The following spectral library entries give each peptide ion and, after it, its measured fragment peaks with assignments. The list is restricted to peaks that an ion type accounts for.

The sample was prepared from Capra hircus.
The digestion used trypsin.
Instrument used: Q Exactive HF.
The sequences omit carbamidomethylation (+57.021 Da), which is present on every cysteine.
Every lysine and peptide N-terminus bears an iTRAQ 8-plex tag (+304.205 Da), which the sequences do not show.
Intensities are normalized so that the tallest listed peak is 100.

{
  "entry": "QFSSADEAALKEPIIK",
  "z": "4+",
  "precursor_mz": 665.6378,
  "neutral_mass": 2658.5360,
  "mz_values": [102.055,183.149,211.145,245.077,316.115,387.768,405.273,433.267,451.314,552.338,562.346,564.398,580.335,617.425,649.360,667.370,668.452,675.432,677.489,736.387,746.472,754.400,760.503,774.536,807.430,825.438,885.567,903.586,940.463,1069.509,1140.535,1211.581],
  "intensity_values": [37,35,17,26,11,8,6,100,87,10,17,51,34,8,11,22,9,7,9,21,10,14,9,48,7,19,8,8,48,26,13,13],
  "label": ["immonium E","int. PI-CO","int. PI","int. DE","int. ADE","y4++","a1","b1","y1","a2","int. KE","y2","b2","int. ALK","b3-H2O","b3","y6++","int. LKE","y3","b4-H2O","int. ALKE","b4","y8++","y4","b5-H2O","b5","y5-H2O","y5","b6","b7","b8","b9"]
}
Assignment confidence: confident

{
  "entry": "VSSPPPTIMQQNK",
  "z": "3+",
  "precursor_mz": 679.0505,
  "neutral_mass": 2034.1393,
  "mz_values": [101.071,104.053,260.107,278.150,296.160,305.208,376.284,404.277,409.242,451.315,473.302,491.307,548.333,550.343,560.331,565.356,578.341,657.388,668.343,675.400,676.391,693.413,804.450,821.478,952.537,970.536],
  "intensity_values": [17,41,11,17,9,33,8,55,8,39,18,21,9,10,81,39,100,13,6,14,17,17,15,10,37,21],
  "label": ["immonium Q","immonium M","int. MQ","int. PPT-H2O","int. PPT","whole tag","a1","b1","int. PPTI","y1","b2-H2O","b2","y2-NH3","a3","b3-H2O","y2","b3","b4-H2O","int. PPTIMQ","b4","y3-NH3","y3","y4-NH3","y4","b7-H2O","b7"]
}
Assignment confidence: confident